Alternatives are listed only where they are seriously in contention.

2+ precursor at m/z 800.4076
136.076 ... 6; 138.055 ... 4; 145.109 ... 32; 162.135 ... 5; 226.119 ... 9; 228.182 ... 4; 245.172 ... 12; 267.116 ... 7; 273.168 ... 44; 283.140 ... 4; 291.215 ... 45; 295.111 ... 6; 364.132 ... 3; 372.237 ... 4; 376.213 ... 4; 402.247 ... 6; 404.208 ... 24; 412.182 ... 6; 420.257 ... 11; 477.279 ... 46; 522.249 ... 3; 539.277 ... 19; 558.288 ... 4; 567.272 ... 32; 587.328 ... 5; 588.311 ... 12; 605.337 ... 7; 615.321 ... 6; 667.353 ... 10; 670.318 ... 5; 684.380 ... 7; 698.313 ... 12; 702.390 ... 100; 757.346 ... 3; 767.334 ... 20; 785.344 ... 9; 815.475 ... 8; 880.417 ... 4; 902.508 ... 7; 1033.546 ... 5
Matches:
* (itraq4)-QMYMSLPQGEK(itraq4) (prob. 0.99)
Chemical formula: C64[13C]6H114N16[15N]2O20S2 | Theoretical neutral mass: 1598.8040 Da | Error: -2.1 ppm | Explained intensity: 92% | Bond coverage: 10 of 10 | Observed mass: 1598.801 Da | Order not shown by the fragments: none
Fragment matches: 702.39 is y5; 477.28 is y3; 291.22 is y1; 273.17 is b1; 145.11 is intact tag; 567.27 is b3; 404.21 is b2; 767.33 is b5-H2O; 539.28 is a3; 245.17 is a1; 588.31 is y4-NH3; 698.31 is b4; 420.26 is y2; 226.12 is int. PQ; 785.34 is b5; 815.48 is y6; 605.34 is y4; 684.38 is y5-H2O; 902.51 is y7; 267.12 is int. MY-CO; 136.08 is immonium Y; 412.18 is int. PQGE; 295.11 is int. MY; 402.25 is y2-H2O; 1033.55 is y8; 587.33 is y4-H2O; 670.32 is a4; 880.42 is b6-H2O; 376.21 is a2; 283.14 is int. PQG; 757.35 is a5

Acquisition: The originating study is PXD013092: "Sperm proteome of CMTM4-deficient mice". The sample material stems from Mus musculus. Recorded for this sample: material: sperm; itraq mix: Cmtm4 knockout and wild type. The protease used was trypsin. Acquisition instrument: Q Exactive.